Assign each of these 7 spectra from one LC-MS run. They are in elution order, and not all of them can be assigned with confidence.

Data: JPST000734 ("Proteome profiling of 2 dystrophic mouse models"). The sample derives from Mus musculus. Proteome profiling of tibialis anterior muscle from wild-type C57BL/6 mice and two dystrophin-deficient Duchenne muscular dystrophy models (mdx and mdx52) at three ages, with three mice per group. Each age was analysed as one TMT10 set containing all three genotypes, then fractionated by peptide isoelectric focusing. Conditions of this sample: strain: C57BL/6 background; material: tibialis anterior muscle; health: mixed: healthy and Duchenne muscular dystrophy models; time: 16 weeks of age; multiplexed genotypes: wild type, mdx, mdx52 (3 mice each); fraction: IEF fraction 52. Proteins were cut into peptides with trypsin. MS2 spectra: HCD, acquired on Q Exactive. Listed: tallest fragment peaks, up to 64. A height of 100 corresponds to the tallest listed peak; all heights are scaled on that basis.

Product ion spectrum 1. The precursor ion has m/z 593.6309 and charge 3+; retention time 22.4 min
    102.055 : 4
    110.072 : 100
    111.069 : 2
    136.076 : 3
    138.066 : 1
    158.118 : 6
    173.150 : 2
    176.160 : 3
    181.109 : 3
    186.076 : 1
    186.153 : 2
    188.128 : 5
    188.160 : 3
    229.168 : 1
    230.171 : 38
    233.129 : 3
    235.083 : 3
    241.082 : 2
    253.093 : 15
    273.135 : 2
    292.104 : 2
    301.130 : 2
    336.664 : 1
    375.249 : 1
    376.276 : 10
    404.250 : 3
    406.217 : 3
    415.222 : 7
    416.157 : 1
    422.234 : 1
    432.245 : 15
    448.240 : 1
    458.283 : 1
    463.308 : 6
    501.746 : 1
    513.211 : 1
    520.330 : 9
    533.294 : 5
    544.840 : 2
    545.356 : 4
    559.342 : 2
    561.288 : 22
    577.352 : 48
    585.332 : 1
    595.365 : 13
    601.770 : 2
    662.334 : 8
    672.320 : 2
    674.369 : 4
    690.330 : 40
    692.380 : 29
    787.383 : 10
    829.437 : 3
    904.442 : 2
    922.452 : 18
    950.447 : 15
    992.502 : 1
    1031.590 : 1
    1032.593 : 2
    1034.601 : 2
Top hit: (tmt)-W(ox)EEPYHDGGSK(tmt) (high)
Calculated mass: 1777.8677 Da | Error: +1.8 ppm | Protein: Titin (Ttn, A2ASS6) | Location: 30650-30660 | Taxon: Mus musculus
Ion assignments:
- immonium H, 110.072
- y4, 577.352
- b3, 690.330
- cleaved tag, 230.171
- y5, 692.380
- b2, 561.288
- a5, 922.452
- b1, 432.245
- b5, 950.447
- internal HD, 253.093
- y1, 376.276
- b4, 787.383
- y3, 520.330
- a3, 662.334
- y6^2+, 415.222
- y2, 463.308
- a2, 533.294
- y5-H2O, 674.369
- immonium E, 102.055
- y6, 829.437
- y6-H2O^2+, 406.217
- immonium Y, 136.076
- a1, 404.250
- b3-H2O, 672.320
- internal YH, 301.130
- internal YH-CO, 273.135
- y4-H2O, 559.342
- b7^2+, 601.770
- internal YHD, 416.157
- y7, 992.502
- internal PYHD, 513.211

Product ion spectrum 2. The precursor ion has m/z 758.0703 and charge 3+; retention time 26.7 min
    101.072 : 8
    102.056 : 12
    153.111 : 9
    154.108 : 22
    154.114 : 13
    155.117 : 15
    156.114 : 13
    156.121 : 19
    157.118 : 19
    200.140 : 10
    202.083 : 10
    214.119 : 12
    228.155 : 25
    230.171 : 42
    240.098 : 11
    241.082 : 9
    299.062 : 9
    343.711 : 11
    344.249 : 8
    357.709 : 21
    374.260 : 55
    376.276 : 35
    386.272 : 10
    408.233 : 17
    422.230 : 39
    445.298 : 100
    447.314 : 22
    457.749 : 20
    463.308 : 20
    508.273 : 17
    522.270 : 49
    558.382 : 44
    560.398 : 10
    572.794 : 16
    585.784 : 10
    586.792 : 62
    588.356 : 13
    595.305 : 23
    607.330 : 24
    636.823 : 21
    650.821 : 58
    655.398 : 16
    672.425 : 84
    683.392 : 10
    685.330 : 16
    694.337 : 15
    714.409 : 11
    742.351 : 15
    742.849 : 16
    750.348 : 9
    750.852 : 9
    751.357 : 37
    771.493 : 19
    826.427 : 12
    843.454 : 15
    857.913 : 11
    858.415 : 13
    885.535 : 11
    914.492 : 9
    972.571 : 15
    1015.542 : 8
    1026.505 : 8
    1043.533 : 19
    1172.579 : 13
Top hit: unassigned

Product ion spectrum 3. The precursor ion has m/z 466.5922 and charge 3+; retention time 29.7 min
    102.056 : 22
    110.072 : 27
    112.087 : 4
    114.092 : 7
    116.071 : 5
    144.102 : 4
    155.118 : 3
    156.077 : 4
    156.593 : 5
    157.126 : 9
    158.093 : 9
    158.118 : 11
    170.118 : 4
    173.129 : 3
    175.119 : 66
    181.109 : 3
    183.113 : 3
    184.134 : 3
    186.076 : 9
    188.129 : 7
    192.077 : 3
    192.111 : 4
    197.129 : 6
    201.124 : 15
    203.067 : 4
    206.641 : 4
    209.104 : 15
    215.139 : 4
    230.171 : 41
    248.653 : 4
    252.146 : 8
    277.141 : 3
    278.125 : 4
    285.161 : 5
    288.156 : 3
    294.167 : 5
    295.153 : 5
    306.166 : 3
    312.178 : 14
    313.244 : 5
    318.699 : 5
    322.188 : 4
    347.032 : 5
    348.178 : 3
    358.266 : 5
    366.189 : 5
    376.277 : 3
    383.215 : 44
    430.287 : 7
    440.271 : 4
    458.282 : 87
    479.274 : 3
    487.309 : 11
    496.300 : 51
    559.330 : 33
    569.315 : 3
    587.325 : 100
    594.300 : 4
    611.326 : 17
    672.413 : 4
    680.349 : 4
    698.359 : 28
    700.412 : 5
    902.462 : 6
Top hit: (tmt)-K(succ)ELSDIAHR (high)
Calculated mass: 1396.7513 Da | Error: +2.5 ppm
Ion assignments:
- b2, 587.325
- b1, 458.282
- y1, 175.119
- y4, 496.300
- y3, 383.215
- cleaved tag, 230.171
- a2, 559.330
- y6, 698.359
- immonium H, 110.072
- immonium E, 102.056
- y5, 611.326
- internal AH, 209.104
- internal LS, 201.124
- y2, 312.178
- y1-NH3, 158.093
- a1, 430.287
- b5, 902.462
- y2-NH3, 295.153
- y2^2+, 156.593
- y3-NH3, 366.189
- b2-H2O^2+, 285.161
- b3, 700.412
- b2^2+, 294.167
- internal IAH, 322.188
- internal SD, 203.067
- y6-H2O, 680.349
- y4^2+, 248.653
- y5-NH3, 594.300
- y3^2+, 192.111
- a3, 672.413
- immonium R-NH3, 112.087
- b2-H2O, 569.315
- internal LS-H2O, 183.113
- internal AH-CO, 181.109
- y4-NH3, 479.274
- y5^2+, 306.166
- internal LS-CO, 173.129

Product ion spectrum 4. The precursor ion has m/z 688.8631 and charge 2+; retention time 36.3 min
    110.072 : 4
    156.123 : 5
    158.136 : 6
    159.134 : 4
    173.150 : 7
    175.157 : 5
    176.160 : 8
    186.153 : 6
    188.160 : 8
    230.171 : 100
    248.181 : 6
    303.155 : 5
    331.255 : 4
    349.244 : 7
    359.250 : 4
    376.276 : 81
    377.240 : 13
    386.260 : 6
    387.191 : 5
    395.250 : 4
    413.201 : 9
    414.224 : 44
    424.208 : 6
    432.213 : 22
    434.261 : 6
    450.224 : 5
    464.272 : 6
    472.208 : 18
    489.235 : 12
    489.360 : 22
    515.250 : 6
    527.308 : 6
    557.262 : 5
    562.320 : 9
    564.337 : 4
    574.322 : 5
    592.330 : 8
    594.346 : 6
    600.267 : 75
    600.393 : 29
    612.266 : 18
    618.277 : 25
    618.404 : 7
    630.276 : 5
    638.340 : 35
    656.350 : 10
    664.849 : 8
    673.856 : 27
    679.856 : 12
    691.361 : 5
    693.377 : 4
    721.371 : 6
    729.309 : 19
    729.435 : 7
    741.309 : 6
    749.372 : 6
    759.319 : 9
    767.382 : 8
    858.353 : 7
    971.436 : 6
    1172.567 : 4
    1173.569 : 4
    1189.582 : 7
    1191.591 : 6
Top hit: (tmt)-FSQEEIK(tmt), carrying a calcium ion in place of two protons (+37.947 Da) at an undetermined site (high)
Ion assignments:
- cleaved tag, 230.171
- y1, 376.276
- y3-H2O, 600.393
- y2, 489.360
- b1, 377.240
- p-H2O^2+, 679.856
- b4, 759.319
- y4-H2O, 767.382
- b3, 592.330
- a1, 349.244
- y3, 618.404
- b2, 464.272
- b4-H2O, 741.309
- b3-H2O, 574.322
- y1-NH3, 359.250
- a3, 564.337

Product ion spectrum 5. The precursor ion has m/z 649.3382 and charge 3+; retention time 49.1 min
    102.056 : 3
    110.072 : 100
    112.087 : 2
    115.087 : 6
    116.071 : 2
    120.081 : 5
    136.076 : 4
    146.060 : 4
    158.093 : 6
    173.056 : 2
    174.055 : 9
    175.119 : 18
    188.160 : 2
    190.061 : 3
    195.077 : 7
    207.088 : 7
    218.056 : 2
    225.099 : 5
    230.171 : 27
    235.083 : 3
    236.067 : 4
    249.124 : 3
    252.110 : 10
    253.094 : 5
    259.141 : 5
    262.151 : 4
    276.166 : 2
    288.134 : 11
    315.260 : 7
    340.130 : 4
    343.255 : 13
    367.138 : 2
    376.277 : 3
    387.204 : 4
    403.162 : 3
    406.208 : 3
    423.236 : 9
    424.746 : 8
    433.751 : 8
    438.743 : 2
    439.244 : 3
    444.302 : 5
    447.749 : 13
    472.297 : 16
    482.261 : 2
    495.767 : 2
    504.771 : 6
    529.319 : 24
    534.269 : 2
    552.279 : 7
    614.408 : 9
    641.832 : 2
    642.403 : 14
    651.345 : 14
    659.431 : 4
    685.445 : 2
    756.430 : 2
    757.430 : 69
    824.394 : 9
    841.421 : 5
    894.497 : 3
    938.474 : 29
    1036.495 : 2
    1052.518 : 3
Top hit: (tmt)-LEGIDHNPW(kyn)VEFTR (high)
Calculated mass: 1944.9897 Da | Error: +1.6 ppm | Protein: Kynurenine--oxoglutarate transaminase 1 (Kyat1, Q8BTY1) | Location: 10-23 | Taxon: Mus musculus
Ion assignments:
- immonium H, 110.072
- b5, 757.430
- y7, 938.474
- cleaved tag, 230.171
- b3, 529.319
- y1, 175.119
- b2, 472.297
- b4, 642.403
- y5, 651.345
- b6^2+, 447.749
- b1, 343.255
- internal PW(kyn), 288.134
- internal HN, 252.110
- y3, 423.236
- y6-NH3, 824.394
- a4, 614.408
- y4, 552.279
- a1, 315.260
- y1-NH3, 158.093
- b7^2+, 504.771
- internal DH, 253.094
- internal DH-CO, 225.099
- y2-NH3, 259.141
- immonium F, 120.081
- y6, 841.421
- a2, 444.302
- internal PW(kyn)V, 387.204
- y8, 1052.518
- internal FT, 249.124
- immonium E, 102.056
- b6-H2O^2+ 13C, 439.244
- b6, 894.497
- y3-NH3, 406.208
- y2, 276.166
- b7-H2O^2+, 495.767
- y4-H2O, 534.269
- b6-H2O^2+, 438.743
- immonium R-NH3, 112.087
- internal DHN, 367.138

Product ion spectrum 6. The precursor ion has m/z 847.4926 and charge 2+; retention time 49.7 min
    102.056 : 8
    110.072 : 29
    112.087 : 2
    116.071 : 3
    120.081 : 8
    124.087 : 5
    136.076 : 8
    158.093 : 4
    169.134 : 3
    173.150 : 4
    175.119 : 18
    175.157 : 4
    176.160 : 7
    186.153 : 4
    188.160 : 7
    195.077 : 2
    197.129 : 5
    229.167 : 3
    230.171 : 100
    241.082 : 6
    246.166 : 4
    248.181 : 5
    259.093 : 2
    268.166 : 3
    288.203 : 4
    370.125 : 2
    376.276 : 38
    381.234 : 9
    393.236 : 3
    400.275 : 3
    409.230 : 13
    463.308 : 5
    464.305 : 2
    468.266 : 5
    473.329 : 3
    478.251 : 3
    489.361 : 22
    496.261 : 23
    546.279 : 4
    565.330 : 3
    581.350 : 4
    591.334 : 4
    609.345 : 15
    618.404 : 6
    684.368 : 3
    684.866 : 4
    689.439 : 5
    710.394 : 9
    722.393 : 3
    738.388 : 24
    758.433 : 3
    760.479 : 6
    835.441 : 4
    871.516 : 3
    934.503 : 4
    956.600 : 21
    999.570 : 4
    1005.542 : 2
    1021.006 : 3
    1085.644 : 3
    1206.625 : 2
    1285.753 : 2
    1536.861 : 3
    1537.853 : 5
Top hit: unassigned

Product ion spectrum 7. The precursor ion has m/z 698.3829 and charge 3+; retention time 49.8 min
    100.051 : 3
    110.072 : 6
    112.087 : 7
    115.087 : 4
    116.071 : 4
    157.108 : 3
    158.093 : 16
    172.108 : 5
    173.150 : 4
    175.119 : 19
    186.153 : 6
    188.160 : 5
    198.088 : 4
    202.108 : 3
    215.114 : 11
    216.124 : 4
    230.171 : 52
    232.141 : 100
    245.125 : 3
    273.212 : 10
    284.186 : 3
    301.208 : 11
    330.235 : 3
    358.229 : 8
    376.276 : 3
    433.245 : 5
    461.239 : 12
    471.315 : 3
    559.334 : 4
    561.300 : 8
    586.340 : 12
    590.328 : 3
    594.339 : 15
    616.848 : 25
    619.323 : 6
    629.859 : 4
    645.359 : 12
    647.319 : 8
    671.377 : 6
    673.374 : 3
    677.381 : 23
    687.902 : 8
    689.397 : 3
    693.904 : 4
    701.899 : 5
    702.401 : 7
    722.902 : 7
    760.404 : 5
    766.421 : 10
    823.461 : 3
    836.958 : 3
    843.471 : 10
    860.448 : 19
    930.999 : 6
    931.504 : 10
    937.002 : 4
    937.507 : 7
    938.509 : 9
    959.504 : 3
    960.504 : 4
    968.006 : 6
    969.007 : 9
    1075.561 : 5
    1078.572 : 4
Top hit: (tmt)-AC(cam)WLK(tmt)DGIELTDGR selected as M+1 (very high)
Calculated mass: 2091.1189 Da | Protein: Obscurin (Obscn, A2AAJ9) | Location: 5878-5891 | Taxon: Mus musculus
Ion assignments:
- y2, 232.141
- cleaved tag, 230.171
- b6^2+, 616.848
- y8, 860.448
- y1, 175.119
- y1-NH3, 158.093
- b7^2+, 645.359
- b2, 461.239
- b1, 301.208
- y2-NH3, 215.114
- b9^2+, 766.421
- a1, 273.212
- b12^2+ 13C, 931.504
- b3, 647.319
- y5, 561.300
- b8^2+ 13C, 702.401
- immonium R-NH3, 112.087
- a3, 619.323
- b12^2+, 930.999
- b8^2+, 701.899
- b4, 760.404
- a2, 433.245
- b5^2+, 559.334
- b13^2+, 959.504
- y1-H2O, 157.108